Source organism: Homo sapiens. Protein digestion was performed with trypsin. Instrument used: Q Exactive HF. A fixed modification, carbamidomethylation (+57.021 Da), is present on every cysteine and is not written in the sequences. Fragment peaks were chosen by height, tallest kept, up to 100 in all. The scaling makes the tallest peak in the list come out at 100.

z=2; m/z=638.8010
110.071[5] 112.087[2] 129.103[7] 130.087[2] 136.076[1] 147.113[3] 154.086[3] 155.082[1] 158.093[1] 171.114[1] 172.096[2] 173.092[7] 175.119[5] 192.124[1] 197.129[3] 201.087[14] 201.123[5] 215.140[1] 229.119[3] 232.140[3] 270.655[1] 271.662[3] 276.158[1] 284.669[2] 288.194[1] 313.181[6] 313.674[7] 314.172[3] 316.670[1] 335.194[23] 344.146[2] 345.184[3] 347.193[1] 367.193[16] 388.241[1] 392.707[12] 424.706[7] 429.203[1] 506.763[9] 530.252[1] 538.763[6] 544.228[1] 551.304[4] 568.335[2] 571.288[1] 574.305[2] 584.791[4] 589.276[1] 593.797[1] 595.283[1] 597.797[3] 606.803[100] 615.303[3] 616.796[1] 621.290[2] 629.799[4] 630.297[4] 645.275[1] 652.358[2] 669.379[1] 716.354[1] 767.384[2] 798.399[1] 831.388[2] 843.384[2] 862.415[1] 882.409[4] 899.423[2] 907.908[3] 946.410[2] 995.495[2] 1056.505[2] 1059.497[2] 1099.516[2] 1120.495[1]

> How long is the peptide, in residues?
Residues: 11.

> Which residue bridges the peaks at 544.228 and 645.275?
gap=101.047; residue=threonine (T); residue mass=101.048

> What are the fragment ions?
112.087: immonium R-17, 158.093: y1-17, 173.092: a2, 175.119: y1, 201.087: b2, 232.140: y2, 284.669: y5-64^2+, 314.172: b3, 316.670: y5^2+, 335.194: y6-64^2+, 344.146: LDD internal, 367.193: y6^2+, 388.241: y3, 392.707: y7-64^2+, 424.706: y7^2+, 429.203: b4, 506.763: y9-64^2+, 530.252: y9-17^2+, 538.763: y9^2+, 544.228: b5, 568.335: y5-64, 606.803: p-64^2+, 615.303: y5-17, 629.799: p-18^2+, 630.297: p-18^2+ iso1, 645.275: b6, 669.379: y6-64, 716.354: y6-17, 946.410: y8-17, 1059.497: y9-17

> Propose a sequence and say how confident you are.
{"AELDDTPM(ox)RGR": "99%"}

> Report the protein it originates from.
Splicing factor, proline- and glutamine-rich (SFPQ, P23246), residues 350 to 360.

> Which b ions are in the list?
b2, b3, b4, b5 and b6.

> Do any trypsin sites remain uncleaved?
Cleavage did not occur after R9; the total is 1.